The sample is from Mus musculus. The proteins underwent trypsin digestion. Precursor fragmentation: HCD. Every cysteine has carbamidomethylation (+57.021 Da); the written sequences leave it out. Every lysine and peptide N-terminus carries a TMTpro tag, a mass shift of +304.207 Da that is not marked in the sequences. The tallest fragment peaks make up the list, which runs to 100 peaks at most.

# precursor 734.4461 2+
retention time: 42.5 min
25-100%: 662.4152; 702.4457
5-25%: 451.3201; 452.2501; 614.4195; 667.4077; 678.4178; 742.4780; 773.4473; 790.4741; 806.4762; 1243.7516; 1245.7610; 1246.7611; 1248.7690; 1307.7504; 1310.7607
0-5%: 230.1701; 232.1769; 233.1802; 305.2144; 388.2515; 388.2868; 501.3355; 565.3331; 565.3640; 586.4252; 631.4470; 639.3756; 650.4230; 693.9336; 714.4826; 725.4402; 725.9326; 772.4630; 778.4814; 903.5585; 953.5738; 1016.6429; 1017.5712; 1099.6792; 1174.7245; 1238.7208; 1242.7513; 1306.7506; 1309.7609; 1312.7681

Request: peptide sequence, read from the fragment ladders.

Neutral precursor mass: 1466.878 Da, from m/z 734.4461 at charge 2+.

y series, reading in from the C-terminus, initial value water plus a proton (19.018):
y1 451.3201: +432.3023 = K(+304.21)
y2 565.3640: +114.0439 = N
y3 662.4152: +97.0512 = P
y4 790.4741: +128.0589 = Q
y5 903.5585: +113.0844 = L/I
y6 1016.6429: +113.0844 = L/I
From the last y ion up to MH+: 451.24 = M(+15.99) with the terminal +304.21

The b ions, taken from the N-terminus, build up from a proton (1.007):
b1 452.2501: +451.2428 = M(+15.99) with the terminal +304.21
b2 565.3331: +113.0830 = L/I
b3 678.4178: +113.0847 = L/I
b4 806.4762: +128.0584 = Q
b6 1017.5712: +211.0950 = a gap (could be N + P, in either order)
The whole peptide (MH+ - H2O) lies 432.30 above the last b ion, matching K(+304.21)

The matched sequence, M(+15.99)LLQPNK, has a theoretical mass of 1466.878 Da. Caveat: nothing in these steps tells L from I.

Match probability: 0.99
Interpreted peaks: [(305.2144, "intact tag"), (451.3201, "y1"), (452.2501, "b1"), (501.3355, "b2-CH4SO"), (565.3331, "b2"), (565.3640, "y2"), (614.4195, "b3-CH4SO"), (650.4230, "a3"), (662.4152, "y3"), (678.4178, "b3"), (702.4457, "prec-CH4SO^2"), (725.4402, "prec-H2O^2"), (725.9326, "prec-NH3^2"), (742.4780, "b4-CH4SO"), (772.4630, "y4-H2O"), (773.4473, "y4-NH3"), (778.4814, "a4"), (790.4741, "y4"), (806.4762, "b4"), (903.5585, "y5"), (953.5738, "b6-CH4SO"), (1016.6429, "y6"), (1017.5712, "b6")]